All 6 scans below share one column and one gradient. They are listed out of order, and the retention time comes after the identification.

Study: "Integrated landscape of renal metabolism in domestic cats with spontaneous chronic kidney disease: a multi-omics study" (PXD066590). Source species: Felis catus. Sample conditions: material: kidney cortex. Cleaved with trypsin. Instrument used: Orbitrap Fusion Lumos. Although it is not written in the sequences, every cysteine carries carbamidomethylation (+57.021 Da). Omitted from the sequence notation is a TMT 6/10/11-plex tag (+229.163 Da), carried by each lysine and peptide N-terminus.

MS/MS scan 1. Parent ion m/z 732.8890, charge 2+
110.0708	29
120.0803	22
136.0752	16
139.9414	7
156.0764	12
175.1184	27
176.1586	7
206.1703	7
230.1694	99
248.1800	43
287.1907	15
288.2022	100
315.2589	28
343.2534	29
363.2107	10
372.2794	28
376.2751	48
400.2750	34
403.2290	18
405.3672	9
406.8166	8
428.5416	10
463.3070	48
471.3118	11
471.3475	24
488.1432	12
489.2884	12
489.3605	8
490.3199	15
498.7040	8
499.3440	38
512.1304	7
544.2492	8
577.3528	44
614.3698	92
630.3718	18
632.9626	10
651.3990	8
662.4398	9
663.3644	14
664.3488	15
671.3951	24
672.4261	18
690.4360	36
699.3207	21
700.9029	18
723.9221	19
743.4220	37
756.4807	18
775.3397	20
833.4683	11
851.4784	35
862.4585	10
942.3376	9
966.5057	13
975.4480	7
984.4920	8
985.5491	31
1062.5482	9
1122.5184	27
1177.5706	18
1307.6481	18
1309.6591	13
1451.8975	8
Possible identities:
1. IFSIPCDDIR (0.99)
What each peak is: immonium F at 120.0803 | y1+ at 175.1184 | intact tag at 230.1694 | y2+ at 288.2022 | a1+ at 315.2589 | b1+ at 343.2534 | y3+ at 403.2290 | int PCDD at 488.1432 | b2+ at 490.3199 | b3+ at 577.3528 | a4+ at 662.4398 | b4-H2O+ at 672.4261 | b4+ at 690.4360 | y6+ at 775.3397 | y8+ at 975.4480 | b7+ at 1062.5482 | y9+ at 1122.5184 | b8+ at 1177.5706
Elution time: 126.6 minutes

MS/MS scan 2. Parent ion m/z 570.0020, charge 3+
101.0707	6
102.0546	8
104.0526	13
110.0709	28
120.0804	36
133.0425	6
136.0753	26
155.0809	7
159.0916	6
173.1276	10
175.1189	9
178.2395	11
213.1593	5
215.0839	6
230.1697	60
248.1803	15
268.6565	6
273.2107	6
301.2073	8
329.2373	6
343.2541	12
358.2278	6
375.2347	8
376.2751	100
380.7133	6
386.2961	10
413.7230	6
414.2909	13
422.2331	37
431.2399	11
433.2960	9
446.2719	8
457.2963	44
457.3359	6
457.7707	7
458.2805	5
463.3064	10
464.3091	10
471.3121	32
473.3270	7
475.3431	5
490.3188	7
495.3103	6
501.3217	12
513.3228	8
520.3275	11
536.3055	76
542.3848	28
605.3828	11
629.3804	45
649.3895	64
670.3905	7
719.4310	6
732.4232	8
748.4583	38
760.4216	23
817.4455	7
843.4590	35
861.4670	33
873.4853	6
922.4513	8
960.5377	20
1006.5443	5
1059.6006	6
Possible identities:
1. ALSQMTVVLCK (0.99)
What each peak is: immonium Q at 101.0707 | immonium M at 104.0526 | immonium C(cam) at 133.0425 | int VL at 213.1593 | intact tag at 230.1697 | y2++ at 268.6565 | a1+ at 273.2107 | b1+ at 301.2073 | y1+ at 376.2751 | a2+ at 386.2961 | b2+ at 414.2909 | a3+ at 473.3270 | b3+ at 501.3217 | y2+ at 536.3055 | b4+ at 629.3804 | y3+ at 649.3895 | a5+ at 732.4232 | y4+ at 748.4583 | b5+ at 760.4216 | b6-H2O+ at 843.4590 | b6+ at 861.4670 | b7+ at 960.5377 | b8+ at 1059.6006
Elution time: 126.6 minutes

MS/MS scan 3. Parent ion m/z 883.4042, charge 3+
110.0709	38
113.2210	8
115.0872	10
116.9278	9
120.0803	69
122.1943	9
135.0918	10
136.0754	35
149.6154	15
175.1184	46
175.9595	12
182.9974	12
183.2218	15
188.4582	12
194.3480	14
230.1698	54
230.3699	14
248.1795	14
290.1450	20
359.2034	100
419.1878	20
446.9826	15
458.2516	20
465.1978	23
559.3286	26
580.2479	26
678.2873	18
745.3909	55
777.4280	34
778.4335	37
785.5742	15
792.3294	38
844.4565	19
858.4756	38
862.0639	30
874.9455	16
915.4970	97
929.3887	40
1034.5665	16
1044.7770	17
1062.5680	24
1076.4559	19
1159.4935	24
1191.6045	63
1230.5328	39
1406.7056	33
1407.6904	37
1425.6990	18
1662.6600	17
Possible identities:
1. SLEEGLGFEYAM(+15.99)FHNCVEDR (0.99)
What each peak is: immonium H at 110.0709 | immonium F at 120.0803 | immonium Y at 136.0754 | y1+ at 175.1184 | intact tag at 230.1698 | y2+ at 290.1450 | y3+ at 419.1878 | y7++ at 465.1978 | b3+ at 559.3286 | y5+ at 678.2873 | b5+ at 745.3909 | y6+ at 792.3294 | b6+ at 858.4756 | prec-CH4SO+++ at 862.0639 | b7+ at 915.4970 | y7+ at 929.3887 | a8+ at 1034.5665 | b8+ at 1062.5680 | y8+ at 1076.4559 | y9-CH4SO+ at 1159.4935 | b9+ at 1191.6045 | y10-CH4SO+ at 1230.5328 | b11-H2O+ at 1407.6904 | b11+ at 1425.6990
Elution time: 126.3 minutes

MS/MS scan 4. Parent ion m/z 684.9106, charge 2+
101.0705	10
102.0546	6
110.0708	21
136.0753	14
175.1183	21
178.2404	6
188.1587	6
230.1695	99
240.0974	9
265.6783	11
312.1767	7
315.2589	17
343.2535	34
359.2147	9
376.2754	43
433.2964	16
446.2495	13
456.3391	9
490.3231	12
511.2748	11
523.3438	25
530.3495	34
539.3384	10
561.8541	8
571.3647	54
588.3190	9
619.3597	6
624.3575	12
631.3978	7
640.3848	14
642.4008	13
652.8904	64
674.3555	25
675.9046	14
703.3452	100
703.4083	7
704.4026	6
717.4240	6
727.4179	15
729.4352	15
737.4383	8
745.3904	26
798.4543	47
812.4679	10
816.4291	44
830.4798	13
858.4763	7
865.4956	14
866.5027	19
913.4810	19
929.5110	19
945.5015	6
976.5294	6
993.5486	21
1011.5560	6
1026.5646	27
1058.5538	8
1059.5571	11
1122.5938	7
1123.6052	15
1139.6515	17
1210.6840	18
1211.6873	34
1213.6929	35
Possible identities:
1. LLDASTYK (0.99)
What each peak is: immonium Y at 136.0753 | intact tag at 230.1695 | a1+ at 315.2589 | b1+ at 343.2535 | y1+ at 376.2754 | b2+ at 456.3391 | y2+ at 539.3384 | b3+ at 571.3647 | y3+ at 640.3848 | b4+ at 642.4008 | prec-H2O++ at 675.9046 | y4+ at 727.4179 | b5+ at 729.4352 | y5+ at 798.4543 | b6-H2O+ at 812.4679 | b6+ at 830.4798 | y6+ at 913.4810 | b7+ at 993.5486 | y7+ at 1026.5646
Elution time: 96.2 minutes

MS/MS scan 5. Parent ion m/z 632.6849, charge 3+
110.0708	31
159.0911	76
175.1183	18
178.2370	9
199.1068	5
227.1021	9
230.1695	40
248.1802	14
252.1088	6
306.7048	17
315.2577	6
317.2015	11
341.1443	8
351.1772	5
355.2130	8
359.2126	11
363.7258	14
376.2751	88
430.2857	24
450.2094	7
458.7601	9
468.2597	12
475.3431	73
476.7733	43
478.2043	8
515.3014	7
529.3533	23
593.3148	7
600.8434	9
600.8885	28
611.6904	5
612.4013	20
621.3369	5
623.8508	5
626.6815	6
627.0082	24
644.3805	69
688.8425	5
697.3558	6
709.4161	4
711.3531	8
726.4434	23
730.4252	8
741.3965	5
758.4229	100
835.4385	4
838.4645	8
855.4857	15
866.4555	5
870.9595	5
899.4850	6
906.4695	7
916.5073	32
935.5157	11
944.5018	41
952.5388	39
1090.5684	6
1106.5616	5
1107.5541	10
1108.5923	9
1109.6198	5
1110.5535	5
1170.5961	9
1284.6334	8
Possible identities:
1. SIVDNWPENHVK (0.99)
What each peak is: immonium H at 110.0708 | immonium W at 159.0911 | int PE-CO at 199.1068 | int PE at 227.1021 | intact tag at 230.1695 | int NH at 252.1088 | y3++ at 306.7048 | b1+ at 317.2015 | int PEN at 341.1443 | int NHV at 351.1772 | y4-NH3++ at 355.2130 | y4++ at 363.7258 | y1+ at 376.2751 | b2+ at 430.2857 | y6-NH3++ at 468.2597 | y2+ at 475.3431 | y6++ at 476.7733 | int PENH at 478.2043 | b3+ at 529.3533 | y3+ at 612.4013 | prec-H2O+++ at 626.6815 | prec-NH3+++ at 627.0082 | b4+ at 644.3805 | y4-NH3+ at 709.4161 | b10++ at 711.3531 | y4+ at 726.4434 | a5+ at 730.4252 | b5-NH3+ at 741.3965 | b5+ at 758.4229 | y5-NH3+ at 838.4645 | y5+ at 855.4857 | a6+ at 916.5073 | y6-NH3+ at 935.5157 | b6+ at 944.5018 | y6+ at 952.5388 | b8+ at 1170.5961 | b9+ at 1284.6334
Elution time: 70.0 minutes

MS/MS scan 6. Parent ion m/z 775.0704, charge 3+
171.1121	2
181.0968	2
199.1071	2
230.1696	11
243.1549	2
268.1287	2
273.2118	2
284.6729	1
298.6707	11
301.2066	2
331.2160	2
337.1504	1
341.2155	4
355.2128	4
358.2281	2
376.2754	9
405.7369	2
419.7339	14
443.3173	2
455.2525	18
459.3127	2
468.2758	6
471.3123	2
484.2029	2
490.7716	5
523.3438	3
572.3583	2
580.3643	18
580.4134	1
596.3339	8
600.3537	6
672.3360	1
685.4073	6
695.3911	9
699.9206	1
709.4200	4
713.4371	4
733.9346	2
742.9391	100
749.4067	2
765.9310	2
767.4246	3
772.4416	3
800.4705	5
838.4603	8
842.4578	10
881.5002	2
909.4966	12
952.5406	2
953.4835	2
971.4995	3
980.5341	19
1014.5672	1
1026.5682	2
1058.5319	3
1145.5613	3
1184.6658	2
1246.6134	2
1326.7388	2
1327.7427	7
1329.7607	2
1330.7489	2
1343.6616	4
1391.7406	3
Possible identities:
1. THQIEAAPTSSEFDGFK (0.99)
What each peak is: int PT-CO at 171.1121 | int PT-H2O at 181.0968 | int PT at 199.1071 | intact tag at 230.1696 | b3++ at 298.6707 | b1+ at 331.2160 | b4++ at 355.2128 | y1+ at 376.2754 | b5++ at 419.7339 | b6++ at 455.2525 | b2+ at 468.2758 | b7++ at 490.7716 | y2+ at 523.3438 | y3+ at 580.3643 | b3+ at 596.3339 | y10++ at 672.3360 | y4+ at 695.3911 | b4+ at 709.4200 | b5+ at 838.4603 | y5+ at 842.4578 | a6+ at 881.5002 | b6+ at 909.4966 | a7+ at 952.5406 | y6-H2O+ at 953.4835 | y6+ at 971.4995 | b7+ at 980.5341 | y7+ at 1058.5319 | y8+ at 1145.5613 | y9+ at 1246.6134 | y10+ at 1343.6616
Elution time: 77.1 minutes